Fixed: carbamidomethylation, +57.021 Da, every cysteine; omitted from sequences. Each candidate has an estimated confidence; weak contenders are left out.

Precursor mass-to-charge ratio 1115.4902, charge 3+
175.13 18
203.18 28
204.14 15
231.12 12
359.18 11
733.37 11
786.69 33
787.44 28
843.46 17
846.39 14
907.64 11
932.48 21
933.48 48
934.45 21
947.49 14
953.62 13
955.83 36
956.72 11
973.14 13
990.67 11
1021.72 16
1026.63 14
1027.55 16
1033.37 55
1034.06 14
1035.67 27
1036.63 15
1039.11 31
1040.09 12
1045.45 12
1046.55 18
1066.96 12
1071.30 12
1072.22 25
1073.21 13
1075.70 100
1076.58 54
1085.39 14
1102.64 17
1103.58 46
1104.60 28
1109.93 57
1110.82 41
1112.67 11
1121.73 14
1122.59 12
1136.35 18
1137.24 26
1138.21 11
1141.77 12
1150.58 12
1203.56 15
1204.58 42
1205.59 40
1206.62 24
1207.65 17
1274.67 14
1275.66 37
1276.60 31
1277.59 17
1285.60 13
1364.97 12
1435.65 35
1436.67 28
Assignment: MVQEQCCHSQLEELHCATGISLANEQ[+0.9840]DR
Posterior probability: 70%
Not ruled out: MVQEQCCHSQLEELHCATGISLAN[+0.9840]EQDR (prob. 25%)
Peak assignments under the best match: y1 (175.13) | y6 (733.37) | y7 (846.39) | y8 (933.48) | y9 (1046.55) | y10 (1103.58) | y11 (1204.58) | y12 (1275.66) | y13 (1435.65) | y14++ (786.69) | y15++ (843.46) | y23++ (1364.97) | y26+++ (1039.11) | b2 (231.12) | b3 (359.18) | b15++ (955.83) | b16++ (1035.67) | b17++ (1071.30) | b18++ (1121.73) | b16-H2O++ (1026.63) | b18-H2O++ (1112.67) | a2 (203.18) | a8 (1045.45) | y8 M+1 (934.45) | y10 M+1 (1104.60) | y11 M+1 (1205.59) | y12 M+1 (1276.60) | y13 M+1 (1436.67)

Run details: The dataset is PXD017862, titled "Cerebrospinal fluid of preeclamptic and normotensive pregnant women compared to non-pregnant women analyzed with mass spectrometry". Species of origin: Homo sapiens. The protein sample was treated with trypsin for digestion. Instrument: Orbitrap Fusion Lumos, HCD. Fragment masses are of low resolution, good to about 0.5 m/z.